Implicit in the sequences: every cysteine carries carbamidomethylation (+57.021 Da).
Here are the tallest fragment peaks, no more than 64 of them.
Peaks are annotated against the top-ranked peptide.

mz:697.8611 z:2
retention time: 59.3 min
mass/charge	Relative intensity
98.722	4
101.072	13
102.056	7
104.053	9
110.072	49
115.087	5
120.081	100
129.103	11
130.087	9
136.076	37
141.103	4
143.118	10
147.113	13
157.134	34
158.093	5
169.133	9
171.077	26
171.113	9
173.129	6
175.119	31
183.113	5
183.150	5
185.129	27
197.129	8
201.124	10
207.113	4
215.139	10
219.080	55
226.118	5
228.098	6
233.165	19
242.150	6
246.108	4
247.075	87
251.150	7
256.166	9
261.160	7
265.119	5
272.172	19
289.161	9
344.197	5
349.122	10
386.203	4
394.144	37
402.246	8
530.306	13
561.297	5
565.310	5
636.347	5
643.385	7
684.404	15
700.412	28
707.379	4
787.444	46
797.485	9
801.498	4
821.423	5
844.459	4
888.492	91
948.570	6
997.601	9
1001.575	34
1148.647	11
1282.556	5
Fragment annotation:
y1 +R	175.119
y2 +N	289.161
y3 +I	402.246
y4 +Q	530.306
y5 +L	643.385
y6 +G	700.412
y7 +S	787.444
y8 +T	888.492
y9 +L	1001.575
y10 +F	1148.647
b2 +DM	247.075
b3 +F	394.144
y1-NH3	158.093
a2	219.080
internal GL-CO	143.118
internal GL	171.113
internal LT-H2O	197.129
internal LT	215.139
internal TSG-H2O	228.098
internal FL-CO	233.165
internal LQ	242.150
internal TSG	246.108
internal FL	261.160
internal SGLQ	386.203
imm Q	101.072
imm M	104.053
imm F	120.081
Potential peptides:
1. DMFLTSGLQINR - almost certain
Modifications: none
Calculated mass: 1393.7024 Da
Cleavages seen: 10 of 11
Residues the ladder does not order: D1-M2

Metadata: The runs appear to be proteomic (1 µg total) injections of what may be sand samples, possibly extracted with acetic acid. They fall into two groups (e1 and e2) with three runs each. Digestion was done with trypsin. MS2 fragmentation method: HCD.